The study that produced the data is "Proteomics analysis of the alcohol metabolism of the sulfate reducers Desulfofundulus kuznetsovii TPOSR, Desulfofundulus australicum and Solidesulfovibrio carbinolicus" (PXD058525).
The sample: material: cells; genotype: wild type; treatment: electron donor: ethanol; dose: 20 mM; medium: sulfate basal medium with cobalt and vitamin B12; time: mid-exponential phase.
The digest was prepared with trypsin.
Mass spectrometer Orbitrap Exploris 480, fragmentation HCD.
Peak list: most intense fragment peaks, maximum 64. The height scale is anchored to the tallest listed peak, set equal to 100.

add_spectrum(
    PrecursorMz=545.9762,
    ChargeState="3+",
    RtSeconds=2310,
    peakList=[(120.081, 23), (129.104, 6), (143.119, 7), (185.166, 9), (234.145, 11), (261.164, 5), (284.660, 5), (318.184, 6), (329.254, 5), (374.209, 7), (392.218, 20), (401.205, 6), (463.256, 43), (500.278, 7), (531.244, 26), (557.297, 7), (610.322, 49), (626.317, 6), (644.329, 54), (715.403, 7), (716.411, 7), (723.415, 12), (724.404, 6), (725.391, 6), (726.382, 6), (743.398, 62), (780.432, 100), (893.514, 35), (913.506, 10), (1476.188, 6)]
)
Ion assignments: y(2) at 234.145; y(4) at 392.218; y(5) at 463.256; y(6) at 610.322; y(7) at 723.415; y(8) at 780.432; y(9) at 893.514; b(5) at 531.244; b(6) at 644.329; b(7) at 743.398; b(9) at 913.506; y(1)-H2O at 129.104; y(4)-H2O at 374.209; b(6)-H2O at 626.317; b(7)-H2O at 725.391; b(7)-NH3 at 726.382; a(7) at 715.403; internal GLF at 318.184; internal ATDI at 401.205; imm F at 120.081
Suggested sequence: DKATDIVIGLFAGTSK
Probability: 0.99
Molecular formula: C73H122N18O24 | Calculated mass: 1634.8879 Da | Precursor error: +11.5 ppm | Intensity explained: 89% | Bonds covered: 9 of 15 | Precursor neutral mass: 1634.907 Da | Order not fixed by the main ion series: D1-D5, G13-T14, S15-K16